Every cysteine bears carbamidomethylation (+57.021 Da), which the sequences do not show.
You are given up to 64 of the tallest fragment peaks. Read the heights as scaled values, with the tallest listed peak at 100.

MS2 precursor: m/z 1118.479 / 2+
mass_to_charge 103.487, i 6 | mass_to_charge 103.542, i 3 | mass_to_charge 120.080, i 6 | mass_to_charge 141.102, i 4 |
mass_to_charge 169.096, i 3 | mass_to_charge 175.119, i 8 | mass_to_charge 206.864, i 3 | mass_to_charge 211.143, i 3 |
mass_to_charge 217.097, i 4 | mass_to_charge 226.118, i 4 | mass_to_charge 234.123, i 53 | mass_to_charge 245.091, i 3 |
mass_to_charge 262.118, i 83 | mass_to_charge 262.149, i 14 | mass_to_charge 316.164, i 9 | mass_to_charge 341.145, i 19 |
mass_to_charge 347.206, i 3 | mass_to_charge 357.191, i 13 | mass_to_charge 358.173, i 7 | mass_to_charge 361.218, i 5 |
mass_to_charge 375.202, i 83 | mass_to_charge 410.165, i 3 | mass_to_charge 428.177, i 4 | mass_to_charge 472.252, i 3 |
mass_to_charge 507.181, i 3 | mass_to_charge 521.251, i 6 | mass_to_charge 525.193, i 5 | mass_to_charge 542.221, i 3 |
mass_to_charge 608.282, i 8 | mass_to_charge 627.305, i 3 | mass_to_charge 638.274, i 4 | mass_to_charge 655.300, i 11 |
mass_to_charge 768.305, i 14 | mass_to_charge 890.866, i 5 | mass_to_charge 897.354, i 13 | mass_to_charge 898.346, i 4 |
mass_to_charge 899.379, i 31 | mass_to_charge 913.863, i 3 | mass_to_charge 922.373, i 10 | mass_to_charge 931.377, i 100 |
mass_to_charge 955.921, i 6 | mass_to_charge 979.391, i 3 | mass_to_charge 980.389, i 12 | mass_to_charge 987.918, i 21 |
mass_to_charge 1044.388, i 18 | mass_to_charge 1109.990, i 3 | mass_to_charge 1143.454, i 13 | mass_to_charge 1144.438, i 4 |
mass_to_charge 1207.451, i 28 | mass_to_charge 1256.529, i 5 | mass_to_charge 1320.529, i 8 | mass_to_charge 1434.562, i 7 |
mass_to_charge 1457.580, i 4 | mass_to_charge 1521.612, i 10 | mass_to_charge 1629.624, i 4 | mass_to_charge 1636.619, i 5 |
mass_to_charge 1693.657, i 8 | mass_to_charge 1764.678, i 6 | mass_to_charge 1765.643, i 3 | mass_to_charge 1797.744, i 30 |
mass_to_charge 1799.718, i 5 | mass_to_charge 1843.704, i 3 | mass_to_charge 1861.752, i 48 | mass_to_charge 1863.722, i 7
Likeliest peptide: NFLPAGDSNLYM[Oxidation]ECSCVSR [99%]
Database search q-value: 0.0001; Measured neutral mass: 2234.943 Da; Residues whose order the peaks leave open: N1-F2
Matched peaks:
mass_to_charge 103.487, i 6, annotation unknown | mass_to_charge 103.542, i 3, annotation unknown | mass_to_charge 120.080, i 6, annotation F immonium | mass_to_charge 141.102, i 4, annotation internal-PA-CO |
mass_to_charge 169.096, i 3, annotation internal-PA | mass_to_charge 175.119, i 8, annotation y1 | mass_to_charge 206.864, i 3, annotation unknown | mass_to_charge 211.143, i 3, annotation internal-LP |
mass_to_charge 217.097, i 4, annotation unknown | mass_to_charge 226.118, i 4, annotation internal-PAG | mass_to_charge 234.123, i 53, annotation a2 | mass_to_charge 245.091, i 3, annotation b2-NH3 |
mass_to_charge 262.118, i 83, annotation b2 | mass_to_charge 262.149, i 14, annotation y2 | mass_to_charge 316.164, i 9, annotation unknown | mass_to_charge 341.145, i 19, annotation internal-PAGD |
mass_to_charge 347.206, i 3, annotation a3 | mass_to_charge 357.191, i 13, annotation b3-H2O | mass_to_charge 358.173, i 7, annotation b3-NH3 | mass_to_charge 361.218, i 5, annotation y3 |
mass_to_charge 375.202, i 83, annotation b3 | mass_to_charge 410.165, i 3, annotation unknown | mass_to_charge 428.177, i 4, annotation internal-PAGDS | mass_to_charge 472.252, i 3, annotation b4 |
mass_to_charge 507.181, i 3, annotation unknown | mass_to_charge 521.251, i 6, annotation y4 | mass_to_charge 525.193, i 5, annotation unknown | mass_to_charge 542.221, i 3, annotation internal-PAGDSN |
mass_to_charge 608.282, i 8, annotation y5 | mass_to_charge 627.305, i 3, annotation unknown | mass_to_charge 638.274, i 4, annotation unknown | mass_to_charge 655.300, i 11, annotation unknown |
mass_to_charge 768.305, i 14, annotation y6 | mass_to_charge 890.866, i 5, annotation unknown | mass_to_charge 897.354, i 13, annotation y7 | mass_to_charge 898.346, i 4, annotation unknown |
mass_to_charge 899.379, i 31, annotation b9-NH3 | mass_to_charge 913.863, i 3, annotation unknown | mass_to_charge 922.373, i 10, annotation y16-H2O++ | mass_to_charge 931.377, i 100, annotation y16++ |
mass_to_charge 955.921, i 6, annotation y17-CH4SO++ | mass_to_charge 979.391, i 3, annotation y17-NH3++ | mass_to_charge 980.389, i 12, annotation y8-CH4SO | mass_to_charge 987.918, i 21, annotation y17++ |
mass_to_charge 1044.388, i 18, annotation y8 | mass_to_charge 1109.990, i 3, annotation unknown | mass_to_charge 1143.454, i 13, annotation y9-CH4SO | mass_to_charge 1144.438, i 4, annotation unknown |
mass_to_charge 1207.451, i 28, annotation y9 | mass_to_charge 1256.529, i 5, annotation y10-CH4SO | mass_to_charge 1320.529, i 8, annotation y10 | mass_to_charge 1434.562, i 7, annotation y11 |
mass_to_charge 1457.580, i 4, annotation unknown | mass_to_charge 1521.612, i 10, annotation y12 | mass_to_charge 1629.624, i 4, annotation unknown | mass_to_charge 1636.619, i 5, annotation y13 |
mass_to_charge 1693.657, i 8, annotation y14 | mass_to_charge 1764.678, i 6, annotation y15 | mass_to_charge 1765.643, i 3, annotation unknown | mass_to_charge 1797.744, i 30, annotation y16-CH4SO |
mass_to_charge 1799.718, i 5, annotation unknown | mass_to_charge 1843.704, i 3, annotation unknown | mass_to_charge 1861.752, i 48, annotation y16 | mass_to_charge 1863.722, i 7, annotation unknown

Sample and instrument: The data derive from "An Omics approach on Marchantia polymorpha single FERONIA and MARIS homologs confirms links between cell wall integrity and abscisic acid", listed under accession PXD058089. Biological source: Marchantia polymorpha. Recorded for this sample: run type: fraction series; material: thallus with rhizoids; pooled conditions: Tak-1, Tak-2, Mpfer-1, Mpmri-1; extract: strong cation exchange fractionation; fraction: SCX fraction 5. Protease: trypsin. Run on Q Exactive Plus, fragmented with HCD.